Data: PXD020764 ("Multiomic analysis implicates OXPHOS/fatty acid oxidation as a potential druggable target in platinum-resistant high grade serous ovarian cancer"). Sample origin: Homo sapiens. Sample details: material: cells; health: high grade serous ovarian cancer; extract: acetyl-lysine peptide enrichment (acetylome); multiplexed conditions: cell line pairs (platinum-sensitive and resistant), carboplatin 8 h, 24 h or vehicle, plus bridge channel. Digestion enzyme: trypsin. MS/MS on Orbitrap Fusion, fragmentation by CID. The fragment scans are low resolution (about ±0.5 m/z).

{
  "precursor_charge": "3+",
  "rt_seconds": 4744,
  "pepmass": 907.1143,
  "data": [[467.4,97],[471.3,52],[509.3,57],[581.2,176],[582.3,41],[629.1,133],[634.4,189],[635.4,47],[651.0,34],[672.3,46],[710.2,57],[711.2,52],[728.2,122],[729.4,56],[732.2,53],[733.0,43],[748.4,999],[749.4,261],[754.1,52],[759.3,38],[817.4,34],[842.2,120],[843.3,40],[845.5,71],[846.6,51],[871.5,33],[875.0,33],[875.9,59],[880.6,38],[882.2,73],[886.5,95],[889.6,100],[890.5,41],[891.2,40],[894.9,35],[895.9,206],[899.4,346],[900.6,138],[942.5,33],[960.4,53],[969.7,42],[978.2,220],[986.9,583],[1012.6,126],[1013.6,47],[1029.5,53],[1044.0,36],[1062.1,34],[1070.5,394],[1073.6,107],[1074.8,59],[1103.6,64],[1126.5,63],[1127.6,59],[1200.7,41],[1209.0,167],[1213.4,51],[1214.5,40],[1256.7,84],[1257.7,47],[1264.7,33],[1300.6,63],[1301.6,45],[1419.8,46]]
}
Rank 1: [+229.1629]-QIYNPPSGK[+42.0106]YSSNLGNFNYER
Reliability: 0.99
Molecular formula: C119[13C]4H180N31[15N]O38
Observed mass: 2718.321 Da
Order not fixed by the main ion series: Q1-I2, N13-L14, E20-R21
Matched peaks:
ion	m/z
y3	467.4
b2	471.3
y4	581.2
y4 isotope	582.3
b9++	629.1
b3	634.4
b3 isotope	635.4
y11++	651.0
y5	728.2
y5 isotope	729.4
b4	748.4
b4 isotope	749.4
y13++	817.4
y6	842.2
y6 isotope	843.3
b5	845.5
y15++	889.6
y7	899.4
y7 isotope	900.6
b6	942.5
y17++	986.9
y8 or b7-NH3	1012.6
b7	1029.5
b17++	1070.5
y9	1126.5
b19++	1209.0
y10	1213.4
y10 isotope	1214.5
b9	1256.7
b9 isotope	1257.7
y11	1300.6
y11 isotope	1301.6
b10	1419.8